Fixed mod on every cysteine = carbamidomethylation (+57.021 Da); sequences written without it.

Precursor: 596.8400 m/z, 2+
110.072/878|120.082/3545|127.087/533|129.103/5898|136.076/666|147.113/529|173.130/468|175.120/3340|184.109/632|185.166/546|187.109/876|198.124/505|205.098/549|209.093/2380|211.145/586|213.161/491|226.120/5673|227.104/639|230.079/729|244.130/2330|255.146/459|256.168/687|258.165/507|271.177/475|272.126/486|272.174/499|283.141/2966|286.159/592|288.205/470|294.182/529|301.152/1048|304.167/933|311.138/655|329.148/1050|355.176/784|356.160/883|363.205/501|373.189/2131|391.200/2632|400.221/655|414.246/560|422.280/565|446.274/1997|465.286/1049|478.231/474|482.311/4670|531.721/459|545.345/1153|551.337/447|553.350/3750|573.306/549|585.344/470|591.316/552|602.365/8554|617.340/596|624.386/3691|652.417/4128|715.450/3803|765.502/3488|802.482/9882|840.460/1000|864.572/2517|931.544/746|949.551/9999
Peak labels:
mz,ion
175.12,y1 +R
288.21,y2 +I
446.27,y4 +SA
545.35,y5 +V
602.37,y6 +G
715.45,y7 +L
802.48,y8 +S
949.55,y9 +F
244.13,b2 +DK
391.20,b3 +F
478.23,b4 +S
591.32,b5 +L
271.18,y2-NH3
585.34,y6-NH3
931.54,y9-H2O
226.12,b2-H2O
227.10,b2-NH3
373.19,b3-H2O
573.31,b5-H2O
363.21,a3
187.11,internal VS
120.08,Imm-F
Plausible peptides:
  DKFSLGVSAIR	confident, 99%
Calculated mass: 1191.6612 Da | Precursor mass error: +3.6 ppm | From protein: Cilia- and flagella-associated protein 52 (CFAP52, Q8N1V2) | Protein's organism: Homo sapiens | Stretches of unproven order: D1-K2, S8-A9

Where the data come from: Sample from Homo sapiens. Digestion protease: trypsin. The method of fragmentation was HCD.